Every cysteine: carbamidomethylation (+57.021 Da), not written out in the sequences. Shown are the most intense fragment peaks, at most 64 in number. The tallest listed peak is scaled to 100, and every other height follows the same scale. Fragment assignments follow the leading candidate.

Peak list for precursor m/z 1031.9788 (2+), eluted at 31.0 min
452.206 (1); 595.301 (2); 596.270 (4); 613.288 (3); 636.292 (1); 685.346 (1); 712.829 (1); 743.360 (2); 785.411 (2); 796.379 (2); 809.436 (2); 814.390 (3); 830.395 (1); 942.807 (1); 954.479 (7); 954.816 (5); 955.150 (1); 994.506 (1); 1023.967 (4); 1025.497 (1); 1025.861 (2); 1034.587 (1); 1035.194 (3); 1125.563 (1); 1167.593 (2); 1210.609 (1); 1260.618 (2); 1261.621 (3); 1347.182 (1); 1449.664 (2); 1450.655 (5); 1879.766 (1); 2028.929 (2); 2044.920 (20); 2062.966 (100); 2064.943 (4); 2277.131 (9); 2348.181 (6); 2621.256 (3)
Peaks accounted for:
595.301: y5
809.436: y7
994.506: y9
1450.655: y13
613.288: b5
596.270: b5-NH3
Peptide call: QQLNEPDDEANTLTEAFK, 60%
Observed mass: 2061.943 Da

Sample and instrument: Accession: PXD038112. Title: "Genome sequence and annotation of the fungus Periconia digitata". The sample was prepared from Periconia digitata. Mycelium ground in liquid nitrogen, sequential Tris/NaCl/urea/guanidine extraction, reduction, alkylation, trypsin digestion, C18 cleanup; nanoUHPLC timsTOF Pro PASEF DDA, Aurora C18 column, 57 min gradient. Conditions of this sample: strain: Y3 (CNCM I-4278); material: mycelium. Digestion protease: trypsin. Acquisition instrument: timsTOF Pro.